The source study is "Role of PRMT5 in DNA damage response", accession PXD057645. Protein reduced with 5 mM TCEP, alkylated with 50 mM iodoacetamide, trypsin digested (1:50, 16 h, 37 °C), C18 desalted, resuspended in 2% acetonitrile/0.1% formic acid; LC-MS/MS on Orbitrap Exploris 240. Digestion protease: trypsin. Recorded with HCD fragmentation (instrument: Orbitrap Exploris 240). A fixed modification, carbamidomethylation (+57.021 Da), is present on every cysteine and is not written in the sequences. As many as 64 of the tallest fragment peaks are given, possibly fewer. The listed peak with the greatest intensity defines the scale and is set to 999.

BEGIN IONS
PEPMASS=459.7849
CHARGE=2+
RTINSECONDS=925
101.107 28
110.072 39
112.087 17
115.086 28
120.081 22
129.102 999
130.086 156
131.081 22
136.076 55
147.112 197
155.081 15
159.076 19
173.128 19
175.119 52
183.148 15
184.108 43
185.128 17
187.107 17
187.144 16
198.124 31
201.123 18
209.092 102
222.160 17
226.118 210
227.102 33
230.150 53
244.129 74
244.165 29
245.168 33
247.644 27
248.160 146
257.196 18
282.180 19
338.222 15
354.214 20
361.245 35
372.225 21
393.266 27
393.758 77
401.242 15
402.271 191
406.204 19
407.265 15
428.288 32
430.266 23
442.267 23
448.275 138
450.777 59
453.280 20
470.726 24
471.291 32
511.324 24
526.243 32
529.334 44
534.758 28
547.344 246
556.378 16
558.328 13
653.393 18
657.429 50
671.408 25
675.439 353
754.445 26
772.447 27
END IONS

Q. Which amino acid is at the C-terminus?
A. Lysine, K.

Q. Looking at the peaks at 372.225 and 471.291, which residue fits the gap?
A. Measured gap 99.066 versus residue mass 99.068: a match to valine (V).

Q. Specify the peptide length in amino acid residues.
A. 8 residues in total.

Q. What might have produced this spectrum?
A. DKKVSLTK
Match probability: 99%

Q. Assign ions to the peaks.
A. 101.107 -> immonium K | 129.102 -> y1-H2O | 130.086 -> y1-NH3 | 147.112 -> y1 | 173.128 -> int. SL-CO | 187.107 -> int. VS | 201.123 -> int. SL | 226.118 -> b2-H2O | 227.102 -> b2-NH3 | 230.150 -> y2-H2O | 244.129 -> b2 | 248.160 -> y2 | 257.196 -> int. KK | 338.222 -> y6(2+) | 354.214 -> b3-H2O | 361.245 -> y3 | 372.225 -> b3 | 393.266 -> y7-H2O(2+) | 393.758 -> y7-NH3(2+) | 401.242 -> int. VSLT | 402.271 -> y7(2+) | 428.288 -> int. KVSL | 430.266 -> y4-H2O | 448.275 -> y4 | 450.777 -> parent-H2O(2+) | 453.280 -> b4-H2O | 471.291 -> b4 | 529.334 -> y5-H2O | 547.344 -> y5 | 558.328 -> b5 | 653.393 -> b6-H2O | 657.429 -> y6-H2O | 671.408 -> b6 | 675.439 -> y6 | 754.445 -> b7-H2O | 772.447 -> b7